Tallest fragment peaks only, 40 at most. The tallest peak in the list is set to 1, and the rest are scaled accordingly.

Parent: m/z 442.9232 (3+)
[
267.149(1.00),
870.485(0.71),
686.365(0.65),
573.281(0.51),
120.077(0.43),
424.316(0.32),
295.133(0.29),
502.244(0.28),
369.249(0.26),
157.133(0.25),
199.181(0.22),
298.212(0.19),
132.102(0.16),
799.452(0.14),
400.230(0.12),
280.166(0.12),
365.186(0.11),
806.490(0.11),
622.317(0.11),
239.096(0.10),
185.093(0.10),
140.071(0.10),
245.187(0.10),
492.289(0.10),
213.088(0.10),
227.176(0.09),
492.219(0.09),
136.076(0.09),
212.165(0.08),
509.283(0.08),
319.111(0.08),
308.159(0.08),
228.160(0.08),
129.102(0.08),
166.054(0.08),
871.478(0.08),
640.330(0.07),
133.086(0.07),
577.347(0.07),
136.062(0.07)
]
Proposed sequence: ETLIALLAHAKM(+15.99), 99%
Molecular formula: C59H103N15O17S; Calculated mass: 1325.7377 Da; Intensity explained: 44%; Bonds covered: 8 of 11; Taxon: Homo sapiens; Order not shown by the fragments: E1-L3, A10-K11
Matched peaks: 166.054 [y1], 365.186 [y3], 502.244 [y4], 573.281 [y5], 686.365 [y6], 799.452 [y7], 400.230 [y7^2+], 870.485 [y8], 492.289 [y9^2+], 509.283 [y5-CH4SO], 806.490 [y8-CH4SO], 213.088 [b2-H2O], 298.212 [int(LIA)], 369.249 [int(ALLA)]

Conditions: Sampled organism(s): Homo sapiens. Experimental condition: strain: C1R.B*35:01; material: B-lymphoblastoid cells; genotype: transfected with HLA-B*35:01; treatment: uninfected; extract: HLA class I peptides immunopurified with W6/32 antibody; fraction: pool 2. Sample preparation did not include digestion with a protease. The peptides were measured on Q Exactive.